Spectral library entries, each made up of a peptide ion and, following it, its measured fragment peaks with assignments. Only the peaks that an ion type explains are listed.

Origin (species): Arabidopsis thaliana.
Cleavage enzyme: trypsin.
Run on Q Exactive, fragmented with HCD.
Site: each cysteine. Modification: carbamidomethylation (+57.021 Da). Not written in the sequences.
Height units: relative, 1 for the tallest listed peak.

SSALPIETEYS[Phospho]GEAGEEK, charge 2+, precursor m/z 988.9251
157.061 0.089 <b2-H2O>
183.149 0.214 <internal LP-CO>
211.144 0.146 <internal LP>
228.098 0.951 <b3-H2O>
246.108 0.969 <b3>
276.156 0.076 <y2>
331.198 0.311 <a4>
340.187 0.190 <internal PIE>
359.193 0.426 <b4>
456.245 0.130 <b5>
462.219 0.119 <y4>
533.258 0.164 <y5>
569.330 0.073 <b6>
570.277 0.067 <internal PIETE>
698.374 0.077 <b7>
719.319 0.146 <y7>
760.841 0.455 <y14-H3PO4^2+>
788.344 0.079 <y8-H3PO4>
800.825 0.100 <y14-H2O^2+>
809.830 1.000 <y14^2+>
817.383 0.085 <y15-H3PO4^2+>
866.372 0.184 <y15^2+>
886.320 0.106 <y8>
939.936 0.142 <prec-H3PO4^2+>
951.405 0.225 <y9-H3PO4>
1049.378 0.084 <y9>
1080.447 0.102 <y10-H3PO4>
1181.493 0.172 <y11-H3PO4>
1279.469 0.264 <y11>
1310.541 0.154 <y12-H3PO4>
1390.508 0.097 <y12-H2O>
1408.513 0.146 <y12>
1520.675 0.690 <y14-H3PO4>
1600.644 0.067 <y14-H2O>
1618.651 0.956 <y14>
Reliability: firm

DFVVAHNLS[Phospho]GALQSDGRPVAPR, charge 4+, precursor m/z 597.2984
209.103 0.055 <internal AH>
235.108 1.000 <a2>
263.103 0.471 <b2>
308.172 0.041 <internal VAH>
362.171 0.138 <b3>
376.730 0.187 <y7^2+>
477.760 0.176 <y9^2+>
533.280 0.055 <y10-NH3^2+>
541.789 0.308 <y10^2+>
572.803 0.158 <prec-H3PO4^4+>
573.052 0.139 <prec-H3PO4^4+ 13C>
618.970 0.090 <y17^3+>
619.305 0.127 <y17^3+ 13C>
633.849 0.046 <y12^2+>
642.651 0.157 <y18^3+>
662.359 0.105 <y13^2+>
675.673 0.441 <y19^3+>
696.870 0.080 <y14-H3PO4^2+>
708.695 0.504 <y20^3+>
745.859 0.057 <y14^2+>
753.411 0.111 <y15-H3PO4^2+>
810.435 0.217 <y16-H3PO4^2+>
914.486 0.049 <y18-H3PO4^2+>
Reliability: firm